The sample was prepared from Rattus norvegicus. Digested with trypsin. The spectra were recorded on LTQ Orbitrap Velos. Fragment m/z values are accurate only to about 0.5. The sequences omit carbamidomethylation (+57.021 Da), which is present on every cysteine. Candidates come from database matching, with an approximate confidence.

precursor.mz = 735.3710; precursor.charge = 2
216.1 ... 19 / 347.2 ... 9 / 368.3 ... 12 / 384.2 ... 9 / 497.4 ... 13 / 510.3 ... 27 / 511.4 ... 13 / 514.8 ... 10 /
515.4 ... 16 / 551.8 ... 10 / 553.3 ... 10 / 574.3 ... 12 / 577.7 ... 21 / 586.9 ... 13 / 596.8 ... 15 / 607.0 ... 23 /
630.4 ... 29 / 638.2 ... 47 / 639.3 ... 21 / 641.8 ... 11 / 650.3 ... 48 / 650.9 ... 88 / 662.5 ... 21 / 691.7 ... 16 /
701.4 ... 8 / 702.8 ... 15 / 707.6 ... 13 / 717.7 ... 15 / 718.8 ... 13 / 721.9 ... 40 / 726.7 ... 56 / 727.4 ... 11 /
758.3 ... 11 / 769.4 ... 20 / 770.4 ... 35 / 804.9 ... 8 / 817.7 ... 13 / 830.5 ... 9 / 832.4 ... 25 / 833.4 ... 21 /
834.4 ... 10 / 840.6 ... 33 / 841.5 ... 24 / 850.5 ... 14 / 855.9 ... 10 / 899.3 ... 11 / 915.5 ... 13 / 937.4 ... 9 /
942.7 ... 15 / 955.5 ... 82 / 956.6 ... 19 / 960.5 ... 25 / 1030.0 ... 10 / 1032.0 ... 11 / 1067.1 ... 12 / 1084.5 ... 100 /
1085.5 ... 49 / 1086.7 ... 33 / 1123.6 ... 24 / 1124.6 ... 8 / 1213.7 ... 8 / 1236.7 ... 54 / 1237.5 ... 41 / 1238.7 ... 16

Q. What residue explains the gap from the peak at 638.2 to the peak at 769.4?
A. gap=131.2; residue=methionine (M); residue mass=131.0

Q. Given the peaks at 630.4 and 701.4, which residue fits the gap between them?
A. The distance between the peaks is 71.0, which fits the residue mass of alanine (A), 71.0.

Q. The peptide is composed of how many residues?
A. Residue count: 14.

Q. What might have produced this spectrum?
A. GLSKEDAMGAYISK
Posterior probability: 99%

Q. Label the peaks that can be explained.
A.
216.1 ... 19 [none] / 347.2 ... 9 [y3] / 368.3 ... 12 [b4-H2O] / 384.2 ... 9 [none] / 497.4 ... 13 [none] / 510.3 ... 27 [y4] / 511.4 ... 13 [none] / 514.8 ... 10 [none] /
515.4 ... 16 [b5] / 551.8 ... 10 [none] / 553.3 ... 10 [none] / 574.3 ... 12 [none] / 577.7 ... 21 [none] / 586.9 ... 13 [none] / 596.8 ... 15 [none] / 607.0 ... 23 [y11++] /
630.4 ... 29 [b6] / 638.2 ... 47 [y6] / 639.3 ... 21 [y6 M+1] / 641.8 ... 11 [none] / 650.3 ... 48 [y12++] / 650.9 ... 88 [none] / 662.5 ... 21 [b13++] / 691.7 ... 16 [none] /
701.4 ... 8 [b7] / 702.8 ... 15 [none] / 707.6 ... 13 [none] / 717.7 ... 15 [none] / 718.8 ... 13 [none] / 721.9 ... 40 [none] / 726.7 ... 56 [precursor-H2O++] / 727.4 ... 11 [none] /
758.3 ... 11 [none] / 769.4 ... 20 [y7] / 770.4 ... 35 [none] / 804.9 ... 8 [none] / 817.7 ... 13 [none] / 830.5 ... 9 [none] / 832.4 ... 25 [b8] / 833.4 ... 21 [none] /
834.4 ... 10 [none] / 840.6 ... 33 [y8] / 841.5 ... 24 [none] / 850.5 ... 14 [none] / 855.9 ... 10 [none] / 899.3 ... 11 [none] / 915.5 ... 13 [none] / 937.4 ... 9 [none] /
942.7 ... 15 [none] / 955.5 ... 82 [y9] / 956.6 ... 19 [y9 M+1] / 960.5 ... 25 [b10] / 1030.0 ... 10 [none] / 1032.0 ... 11 [none] / 1067.1 ... 12 [none] / 1084.5 ... 100 [y10] /
1085.5 ... 49 [y10 M+1] / 1086.7 ... 33 [none] / 1123.6 ... 24 [b11] / 1124.6 ... 8 [b11 M+1] / 1213.7 ... 8 [none] / 1236.7 ... 54 [b12] / 1237.5 ... 41 [b12 M+1] / 1238.7 ... 16 [none]